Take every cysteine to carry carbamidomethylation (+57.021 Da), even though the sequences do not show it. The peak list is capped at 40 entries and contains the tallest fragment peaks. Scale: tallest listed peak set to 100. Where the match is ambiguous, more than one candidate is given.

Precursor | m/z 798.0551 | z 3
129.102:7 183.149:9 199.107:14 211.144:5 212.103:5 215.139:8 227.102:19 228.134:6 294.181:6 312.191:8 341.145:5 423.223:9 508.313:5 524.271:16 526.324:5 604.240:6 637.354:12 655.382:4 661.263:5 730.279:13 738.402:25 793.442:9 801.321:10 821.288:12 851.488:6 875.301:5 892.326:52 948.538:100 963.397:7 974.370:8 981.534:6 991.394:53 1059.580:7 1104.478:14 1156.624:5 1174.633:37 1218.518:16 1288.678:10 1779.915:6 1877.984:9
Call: KDDNMGCAVINPEPITLTFEK
Probability: 99%
Modified residues: only the fixed ones
Bonds covered: 13 of 20
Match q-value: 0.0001
Precursor neutral mass: 2391.143 Da
Stretches of unproven order: K1-M5, P12-E13, F19-K21
Matched peaks: 948.538 (y8), 991.394 (b9), 892.326 (b8), 1174.633 (y10), 738.402 (y6), 227.102 (b2-NH3), 524.271 (y4), 1218.518 (b11), 1104.478 (b10), 821.288 (b7), 637.354 (y5), 1288.678 (y11), 183.149 (internal PI-CO), 423.223 (y3), 215.139 (internal IT), 312.191 (internal PIT), 974.370 (b9-NH3), 963.397 (a9), 129.102 (y1-H2O), 228.134 (internal IN), 294.181 (internal PIT-H2O), 851.488 (y7), 604.240 (b5), 341.145 (b3-H2O), 875.301 (b8-NH3), 661.263 (b6), 212.103 (internal NP), 1156.624 (y10-H2O), 211.144 (internal PI), 526.324 (internal PITLT)

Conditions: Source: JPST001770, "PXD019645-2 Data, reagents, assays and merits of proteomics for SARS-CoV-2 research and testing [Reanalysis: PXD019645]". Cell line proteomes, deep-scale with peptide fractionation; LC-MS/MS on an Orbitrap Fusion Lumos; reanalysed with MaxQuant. The proteins underwent trypsin digestion. Mass spectrometer: Orbitrap Fusion Lumos.